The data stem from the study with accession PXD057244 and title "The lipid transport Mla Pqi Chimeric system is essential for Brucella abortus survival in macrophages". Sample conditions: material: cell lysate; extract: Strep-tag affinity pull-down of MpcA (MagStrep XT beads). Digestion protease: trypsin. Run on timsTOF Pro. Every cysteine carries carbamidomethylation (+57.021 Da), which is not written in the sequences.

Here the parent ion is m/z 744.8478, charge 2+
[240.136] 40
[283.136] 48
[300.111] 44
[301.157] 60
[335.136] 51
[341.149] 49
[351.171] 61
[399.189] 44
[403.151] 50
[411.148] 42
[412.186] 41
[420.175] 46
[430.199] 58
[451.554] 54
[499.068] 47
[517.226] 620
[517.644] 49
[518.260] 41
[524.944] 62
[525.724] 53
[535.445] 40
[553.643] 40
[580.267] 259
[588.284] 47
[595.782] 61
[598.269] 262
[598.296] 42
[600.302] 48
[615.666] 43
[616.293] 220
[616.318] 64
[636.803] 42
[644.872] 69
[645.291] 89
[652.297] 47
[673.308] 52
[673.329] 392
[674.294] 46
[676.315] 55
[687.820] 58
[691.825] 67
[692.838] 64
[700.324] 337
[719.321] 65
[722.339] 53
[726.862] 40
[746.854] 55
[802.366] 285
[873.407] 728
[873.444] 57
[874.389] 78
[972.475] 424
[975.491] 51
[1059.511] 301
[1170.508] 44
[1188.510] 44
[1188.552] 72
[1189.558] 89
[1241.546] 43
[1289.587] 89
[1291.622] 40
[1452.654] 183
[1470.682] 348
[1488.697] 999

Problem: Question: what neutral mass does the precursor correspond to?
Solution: The value is 1487.681 Da, the product of (m/z − 1.00728) and 2.

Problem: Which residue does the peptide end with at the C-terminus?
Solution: Alanine, A.

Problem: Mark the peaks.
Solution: 283.136 b3-H2O, 403.151 y4-NH3, 412.186 b4-H2O, 420.175 y4, 430.199 b4, 517.226 b5, 616.293 b6, 645.291 y12++, 673.329 y6, 691.825 b13-NH3++, 700.324 b13++, 802.366 y7, 873.407 y8, 972.475 b9, 1059.511 y10, 1188.552 y11, 1189.558 y11 isotope, 1289.587 y12, 1488.697 precursor

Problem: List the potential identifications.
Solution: AQTESVAERPSNEA
Confidence: 99%
Other possibilities: none in contention

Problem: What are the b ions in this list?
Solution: b4, b5, b6, b9 and b13.

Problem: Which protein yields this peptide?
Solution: N5-carboxyaminoimidazole ribonucleotide mutase (purE, Q57BD7), residues 149 to 162.